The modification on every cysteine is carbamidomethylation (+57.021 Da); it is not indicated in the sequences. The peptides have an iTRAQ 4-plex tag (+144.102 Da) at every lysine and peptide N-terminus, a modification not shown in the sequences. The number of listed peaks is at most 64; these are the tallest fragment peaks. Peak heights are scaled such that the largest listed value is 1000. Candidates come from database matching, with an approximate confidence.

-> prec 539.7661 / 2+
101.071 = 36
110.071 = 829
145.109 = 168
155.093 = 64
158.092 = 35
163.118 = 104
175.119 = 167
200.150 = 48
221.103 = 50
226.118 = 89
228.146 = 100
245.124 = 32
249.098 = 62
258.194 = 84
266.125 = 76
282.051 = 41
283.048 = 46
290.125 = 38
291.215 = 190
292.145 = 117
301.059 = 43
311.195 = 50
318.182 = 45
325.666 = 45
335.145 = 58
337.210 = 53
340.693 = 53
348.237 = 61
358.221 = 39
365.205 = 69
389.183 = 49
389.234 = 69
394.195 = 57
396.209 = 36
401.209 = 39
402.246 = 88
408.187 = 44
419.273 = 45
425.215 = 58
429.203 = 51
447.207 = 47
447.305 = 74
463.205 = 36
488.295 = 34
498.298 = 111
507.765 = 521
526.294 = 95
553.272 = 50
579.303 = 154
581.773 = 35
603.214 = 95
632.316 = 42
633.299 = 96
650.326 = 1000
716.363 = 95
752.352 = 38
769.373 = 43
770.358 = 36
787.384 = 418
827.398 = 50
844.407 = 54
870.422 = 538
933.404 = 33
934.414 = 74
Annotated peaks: y1 175.119 | y3 425.215 | y4 553.272 | y5 650.326 | y5^2 325.666 | y6 787.384 | y6^2 394.195 | b1 292.145 | b2 429.203 | y1-NH3 158.092 | y2-NH3 245.124 | y3-NH3 408.187 | y5-H2O 632.316 | y5-NH3 633.299 | y6-H2O 769.373 | y6-NH3 770.358 | b2-CH4SO 365.205 | a2 401.209 | parent-CH4SO^2 507.765 | internal-PQ 226.118 | internal-PQY 389.183 | immonium Q 101.071 | immonium H 110.071 | tag ion 145.109
Match: M(ox)HPQYSR 0.99
Chemical formula: C43[13C]3H71N14[15N]O13S
Monoisotopic mass: 1077.5147 Da
Intensity explained: 57%
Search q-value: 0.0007
From protein: Hexokinase-1 (Hk1, P17710)
Residues: 475-481
Measured neutral mass: 1077.518 Da
Residues whose order the peaks leave open: Y5-S6

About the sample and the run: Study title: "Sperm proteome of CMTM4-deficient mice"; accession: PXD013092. The biological material was derived from Mus musculus. Sample details: material: sperm; itraq mix: Cmtm4 knockout and wild type. Peptides were produced with trypsin as the protease. The peptides were measured on Q Exactive.